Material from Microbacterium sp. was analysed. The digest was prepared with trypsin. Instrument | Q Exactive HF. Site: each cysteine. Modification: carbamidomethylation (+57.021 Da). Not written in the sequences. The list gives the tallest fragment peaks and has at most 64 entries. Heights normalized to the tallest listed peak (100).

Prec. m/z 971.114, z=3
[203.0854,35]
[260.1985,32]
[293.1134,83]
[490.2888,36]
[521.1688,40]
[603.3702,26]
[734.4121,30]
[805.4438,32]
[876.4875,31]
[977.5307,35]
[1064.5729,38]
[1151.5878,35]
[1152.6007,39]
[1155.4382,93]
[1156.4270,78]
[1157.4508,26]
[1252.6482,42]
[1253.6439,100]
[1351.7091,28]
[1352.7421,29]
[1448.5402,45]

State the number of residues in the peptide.
26 residues in total.

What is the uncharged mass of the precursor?
2910.320 Da = 3 × (m/z − 1.00728).

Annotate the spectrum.
260.1985 -> y(2), 490.2888 -> y(4), 603.3702 -> y(5), 734.4121 -> y(6), 805.4438 -> y(7), 876.4875 -> y(8), 977.5307 -> y(9), 1064.5729 -> y(10), 1151.5878 -> y(11), 1252.6482 -> y(12), 1351.7091 -> y(13), 521.1688 -> b(4), 1155.4382 -> b(10), 203.0854 -> int. AM, 293.1134 -> int. EY, 1152.6007 -> y(11) isotope

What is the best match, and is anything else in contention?
M[Oxidation]M[Oxidation]PEYGLDGEYELVTSSTAAMLTELK
Confidence: 99%

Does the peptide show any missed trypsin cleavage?
No missed cleavages.

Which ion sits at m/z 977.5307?
The ion observed at m/z 977.5307 is y(9). It represents the last 9 residues (TAAMLTELK), charge 1+.

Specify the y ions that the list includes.
y2, y4, y5, y6, y7, y8, y9, y10, y11, y12 and y13.

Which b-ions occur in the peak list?
b4 and b10.